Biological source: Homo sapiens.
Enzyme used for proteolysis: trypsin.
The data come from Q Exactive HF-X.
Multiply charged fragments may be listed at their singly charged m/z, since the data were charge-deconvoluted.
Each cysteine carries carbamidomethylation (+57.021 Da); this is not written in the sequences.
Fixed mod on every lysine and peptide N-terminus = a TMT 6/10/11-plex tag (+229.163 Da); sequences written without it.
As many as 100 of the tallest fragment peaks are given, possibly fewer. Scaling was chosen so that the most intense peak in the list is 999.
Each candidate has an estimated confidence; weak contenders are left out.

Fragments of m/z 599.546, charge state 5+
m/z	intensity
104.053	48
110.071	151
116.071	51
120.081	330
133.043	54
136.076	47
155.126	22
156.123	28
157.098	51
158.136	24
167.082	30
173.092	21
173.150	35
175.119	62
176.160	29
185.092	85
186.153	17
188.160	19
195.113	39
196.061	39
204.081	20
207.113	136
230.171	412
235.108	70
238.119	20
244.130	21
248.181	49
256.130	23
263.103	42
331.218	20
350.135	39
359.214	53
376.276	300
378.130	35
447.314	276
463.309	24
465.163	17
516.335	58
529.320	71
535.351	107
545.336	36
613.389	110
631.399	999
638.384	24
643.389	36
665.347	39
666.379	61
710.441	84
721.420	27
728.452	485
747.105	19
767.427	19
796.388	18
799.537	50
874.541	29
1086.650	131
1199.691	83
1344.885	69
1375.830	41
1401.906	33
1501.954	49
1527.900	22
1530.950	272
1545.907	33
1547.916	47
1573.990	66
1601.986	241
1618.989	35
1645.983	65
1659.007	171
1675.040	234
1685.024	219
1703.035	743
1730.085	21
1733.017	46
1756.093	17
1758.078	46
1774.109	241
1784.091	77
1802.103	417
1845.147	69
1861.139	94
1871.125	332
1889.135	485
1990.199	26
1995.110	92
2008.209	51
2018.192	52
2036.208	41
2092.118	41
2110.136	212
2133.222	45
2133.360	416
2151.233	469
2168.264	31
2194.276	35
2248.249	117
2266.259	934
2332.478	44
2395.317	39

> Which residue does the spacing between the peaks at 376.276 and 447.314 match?
A difference of 71.038 is observed; it matches alanine (A), residue mass 71.037.

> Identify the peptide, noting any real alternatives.
ETGKLKGEATVSFDDPPSAK
P(correct): 99%

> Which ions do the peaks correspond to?
631.399 y4, 2266.259 b15, 1703.035 b10, 1889.135 b12, 728.452 y5, 2151.233 b14, 1802.103 b11, 230.171 intact tag, 1871.125 b12-H2O, 120.081 immonium F, 376.276 y1, 447.314 y2, 1530.950 b8, 1601.986 b9, 1774.109 a11, 1675.040 a10, 1685.024 b10-H2O, 207.113 internal SF-CO, 2248.249 b15-H2O, 613.389 y4-H2O, 1861.139 a12, 185.092 internal PS, 710.441 y5-H2O, 1784.091 b11-H2O, 235.108 internal SF, 1344.885 b6, 1573.990 a9, 516.335 y3-H2O, 359.214 b1, 2018.192 b13-H2O, 157.098 internal PS-CO, 2008.209 a13, 2133.222 b14-H2O, 263.103 internal FD, 2036.208 b13, 195.113 internal PP, 350.135 internal SFD, 378.130 internal FDD, 1401.906 b7, 167.082 internal PS-H2O, 874.541 b4, 256.130 internal PSA, 173.092 internal AT, 238.119 internal PSA-H2O, 331.218 a1, 465.163 internal SFDD

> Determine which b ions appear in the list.
b1, b4, b6, b7, b8, b9, b10, b11, b12, b13, b14 and b15.